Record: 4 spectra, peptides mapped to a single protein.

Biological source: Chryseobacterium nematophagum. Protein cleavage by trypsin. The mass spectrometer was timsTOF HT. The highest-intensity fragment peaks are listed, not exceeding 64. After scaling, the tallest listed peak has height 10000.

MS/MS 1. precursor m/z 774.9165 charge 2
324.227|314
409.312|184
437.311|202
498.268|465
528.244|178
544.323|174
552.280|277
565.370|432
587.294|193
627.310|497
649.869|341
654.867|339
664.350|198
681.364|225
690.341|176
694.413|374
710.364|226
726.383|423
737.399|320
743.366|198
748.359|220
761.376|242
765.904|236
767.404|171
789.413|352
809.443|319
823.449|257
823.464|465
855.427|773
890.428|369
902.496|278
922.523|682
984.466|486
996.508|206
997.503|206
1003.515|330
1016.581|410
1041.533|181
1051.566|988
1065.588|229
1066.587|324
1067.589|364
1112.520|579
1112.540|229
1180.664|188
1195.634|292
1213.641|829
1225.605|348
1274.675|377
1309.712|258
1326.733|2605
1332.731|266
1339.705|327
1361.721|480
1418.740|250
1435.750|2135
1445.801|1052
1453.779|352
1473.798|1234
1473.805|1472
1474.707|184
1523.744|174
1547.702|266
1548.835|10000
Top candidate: IPIIQEEVEKFFG (confidence 99%)
Fragment assignments: 324.23 is b3; 437.31 is b4; 498.27 is y4; 552.28 is internal EKFF; 565.37 is b5; 627.31 is y5; 654.87 is b11-H2O²⁺; 694.41 is b6; 726.38 is y6; 737.40 is b12²⁺; 765.90 is precursor-H2O²⁺; 823.45 is b7; 855.43 is y7; 922.52 is b8; 984.47 is y8; 1051.57 is b9; 1112.52 is y9; 1225.61 is y10; 1309.71 is b11-NH3; 1326.73 is b11; 1418.74 is y12-NH3; 1435.75 is y12; 1445.80 is a12; 1473.80 is b12; 1548.84 is precursor

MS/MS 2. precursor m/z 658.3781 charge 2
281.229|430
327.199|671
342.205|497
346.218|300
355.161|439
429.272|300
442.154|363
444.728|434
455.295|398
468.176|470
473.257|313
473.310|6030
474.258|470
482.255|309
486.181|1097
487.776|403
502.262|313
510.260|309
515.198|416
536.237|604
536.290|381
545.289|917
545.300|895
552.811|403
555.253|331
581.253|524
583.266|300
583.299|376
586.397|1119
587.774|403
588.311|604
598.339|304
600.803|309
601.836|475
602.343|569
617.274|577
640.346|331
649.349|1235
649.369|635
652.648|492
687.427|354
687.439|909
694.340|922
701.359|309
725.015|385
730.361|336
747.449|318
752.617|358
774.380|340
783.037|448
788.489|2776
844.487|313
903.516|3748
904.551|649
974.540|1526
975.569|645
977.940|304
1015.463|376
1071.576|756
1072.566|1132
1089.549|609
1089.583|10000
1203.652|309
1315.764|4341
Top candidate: LIDAN[Deamidated]TTIPTKK (confidence 99%)
Fragment assignments: 342.21 is b3; 455.30 is y4-H2O; 473.31 is y4; 487.78 is y9²⁺; 510.26 is b5-H2O; 536.29 is y10-H2O²⁺; 545.29 is y10²⁺; 586.40 is y5; 601.84 is y11²⁺; 602.34 is y11²⁺ iso1; 649.37 is precursor-H2O²⁺; 687.44 is y6; 730.36 is b7; 788.49 is y7; 903.52 is y8; 974.54 is y9; 1071.58 is y10-H2O; 1072.57 is y10-NH3; 1089.58 is y10

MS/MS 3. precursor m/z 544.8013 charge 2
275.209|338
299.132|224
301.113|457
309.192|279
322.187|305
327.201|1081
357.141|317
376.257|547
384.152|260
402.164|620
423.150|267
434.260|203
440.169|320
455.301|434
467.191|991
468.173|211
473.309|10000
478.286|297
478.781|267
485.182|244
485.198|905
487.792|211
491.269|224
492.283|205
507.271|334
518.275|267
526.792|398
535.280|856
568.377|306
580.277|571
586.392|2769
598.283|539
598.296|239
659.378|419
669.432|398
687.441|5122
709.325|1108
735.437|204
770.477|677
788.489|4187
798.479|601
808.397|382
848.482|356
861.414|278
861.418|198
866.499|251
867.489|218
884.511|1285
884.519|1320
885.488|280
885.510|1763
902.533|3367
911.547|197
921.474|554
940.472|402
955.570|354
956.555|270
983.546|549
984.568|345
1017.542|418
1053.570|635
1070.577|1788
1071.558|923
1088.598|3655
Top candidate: DANTTIPTKK (confidence 99%)
Fragment assignments: 275.21 is y2; 301.11 is b3; 309.19 is internal PTK-H2O; 327.20 is internal PTK; 376.26 is y3; 384.15 is b4-H2O; 402.16 is b4; 455.30 is y4-H2O; 473.31 is y4; 478.29 is y9-H2O²⁺; 478.78 is y9-NH3²⁺; 485.20 is b5-H2O; 568.38 is y5-H2O; 586.39 is y5; 598.28 is b6-H2O; 669.43 is y6-H2O; 687.44 is y6; 770.48 is y7-H2O; 788.49 is y7; 884.52 is y8-H2O; 885.51 is y8-NH3; 902.53 is y8; 955.57 is y9-H2O; 1088.60 is precursor

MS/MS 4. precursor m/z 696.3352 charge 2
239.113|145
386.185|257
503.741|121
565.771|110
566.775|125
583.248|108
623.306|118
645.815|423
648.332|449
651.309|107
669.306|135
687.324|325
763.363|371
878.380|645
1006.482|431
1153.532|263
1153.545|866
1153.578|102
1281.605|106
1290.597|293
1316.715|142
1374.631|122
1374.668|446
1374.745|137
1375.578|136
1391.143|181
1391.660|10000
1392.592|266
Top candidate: THFKDDGSEISR (confidence 99%)
Fragment assignments: 239.11 is b2; 386.19 is b3; 503.74 is y9²⁺; 565.77 is b10²⁺; 645.82 is y11²⁺; 648.33 is y6; 687.32 is precursor-H2O²⁺; 763.36 is y7; 878.38 is y8; 1006.48 is y9; 1153.55 is y10; 1290.60 is y11; 1391.66 is precursor

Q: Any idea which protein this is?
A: Chaperone protein DnaK (dnaK, A0A3M7LBM4).

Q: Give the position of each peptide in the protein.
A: THFKDDGSEISR (75-86), IPIIQEEVEKFFG (340-352), LIDANTTIPTKK (405-416), DANTTIPTKK (407-416).

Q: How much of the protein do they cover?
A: That is 37 of 630 residues, so 6%.